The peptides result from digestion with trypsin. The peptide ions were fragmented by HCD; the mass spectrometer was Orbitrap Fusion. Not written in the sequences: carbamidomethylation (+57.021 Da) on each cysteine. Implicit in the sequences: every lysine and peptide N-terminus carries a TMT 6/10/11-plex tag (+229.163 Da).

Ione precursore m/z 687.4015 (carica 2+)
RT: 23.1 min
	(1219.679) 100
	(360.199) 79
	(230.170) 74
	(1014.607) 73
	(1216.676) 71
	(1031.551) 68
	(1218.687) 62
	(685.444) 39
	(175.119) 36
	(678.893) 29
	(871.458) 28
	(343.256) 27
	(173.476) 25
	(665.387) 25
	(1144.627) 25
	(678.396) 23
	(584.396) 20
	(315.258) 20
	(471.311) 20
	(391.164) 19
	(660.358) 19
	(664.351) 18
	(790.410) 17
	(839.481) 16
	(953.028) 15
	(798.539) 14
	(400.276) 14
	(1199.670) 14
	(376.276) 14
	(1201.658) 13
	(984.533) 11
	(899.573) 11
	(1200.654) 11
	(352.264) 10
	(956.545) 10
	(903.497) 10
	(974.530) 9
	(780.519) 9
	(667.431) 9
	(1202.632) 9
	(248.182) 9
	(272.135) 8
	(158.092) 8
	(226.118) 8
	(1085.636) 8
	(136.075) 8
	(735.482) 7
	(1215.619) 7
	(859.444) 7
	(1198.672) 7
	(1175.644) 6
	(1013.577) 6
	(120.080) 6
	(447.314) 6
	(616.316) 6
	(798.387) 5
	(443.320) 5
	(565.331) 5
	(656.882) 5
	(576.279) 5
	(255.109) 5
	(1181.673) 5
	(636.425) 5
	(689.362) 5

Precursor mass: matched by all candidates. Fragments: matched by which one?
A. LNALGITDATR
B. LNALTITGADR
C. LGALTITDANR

Answer: C

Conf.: confident
Assignments:
m/z 175.12: y1
m/z 360.20: y3
m/z 576.28: y5
m/z 689.36: y6
m/z 790.41: y7
m/z 903.50: y8
m/z 974.53: y9
m/z 1031.55: y10
m/z 343.26: b1
m/z 400.28: b2
m/z 471.31: b3
m/z 584.40: b4
m/z 685.44: b5
m/z 798.54: b6
m/z 899.57: b7
m/z 1014.61: b8
m/z 1085.64: b9
m/z 1199.67: b10
m/z 158.09: y1-NH3
m/z 272.14: y2-NH3
m/z 667.43: b5-H2O
m/z 780.52: b6-H2O
m/z 1181.67: b10-H2O
m/z 315.26: a1
m/z 443.32: a3
m/z 678.40: p-H2O++
m/z 678.89: p-NH3++
m/z 230.17: intact tag